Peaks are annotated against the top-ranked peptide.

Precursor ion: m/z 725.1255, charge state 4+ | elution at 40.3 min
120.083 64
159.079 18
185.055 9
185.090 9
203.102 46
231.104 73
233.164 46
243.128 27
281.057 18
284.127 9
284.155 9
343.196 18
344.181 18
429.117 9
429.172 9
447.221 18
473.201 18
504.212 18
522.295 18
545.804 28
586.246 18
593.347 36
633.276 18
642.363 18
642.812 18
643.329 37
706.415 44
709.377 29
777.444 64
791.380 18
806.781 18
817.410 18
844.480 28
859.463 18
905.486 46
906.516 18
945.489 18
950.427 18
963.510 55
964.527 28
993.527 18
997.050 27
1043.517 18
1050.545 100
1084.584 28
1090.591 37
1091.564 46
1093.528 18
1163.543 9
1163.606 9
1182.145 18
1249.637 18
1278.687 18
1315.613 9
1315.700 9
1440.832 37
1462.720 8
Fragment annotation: 522.295 (y4) | 706.415 (y6) | 777.444 (y7) | 963.510 (y9) | 1050.545 (y10) | 1163.606 (y22^2+) | 344.181 (b3) | 643.329 (b6) | 1084.584 (b10) | 945.489 (y9-H2O) | 1315.700 (b12-NH3) | 203.102 (a2) | 343.196 (internal VDK) | 447.221 (internal AEFV) | 120.083 (F immonium)
Possible sequences:
* TELEVAVDKVFTNSSNLSGEAIAEFVK	very likely
Modifications: none
Formula: C128H205N31O45
Calculated mass: 2896.4706 Da
Backbone bonds with an ion: 9 of 26
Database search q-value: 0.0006
Neutral mass: 2896.473 Da
Stretches of unproven order: T1-L3, E4-V5, V7-V10, F11-L17, G19-E20, I22-A23, E24-K27

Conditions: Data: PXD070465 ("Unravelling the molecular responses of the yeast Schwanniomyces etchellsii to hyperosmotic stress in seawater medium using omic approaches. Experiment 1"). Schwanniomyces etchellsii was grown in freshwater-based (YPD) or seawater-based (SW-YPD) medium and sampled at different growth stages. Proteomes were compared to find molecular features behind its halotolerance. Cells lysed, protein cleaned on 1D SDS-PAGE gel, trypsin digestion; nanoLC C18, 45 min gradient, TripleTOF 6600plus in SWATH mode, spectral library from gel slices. Recorded for this sample: organism: Schwanniomyces etchellsii; strain: CECT 11406; material: yeast cells. Enzyme used for proteolysis: trypsin. The mass spectrometer was TripleTOF 6600+.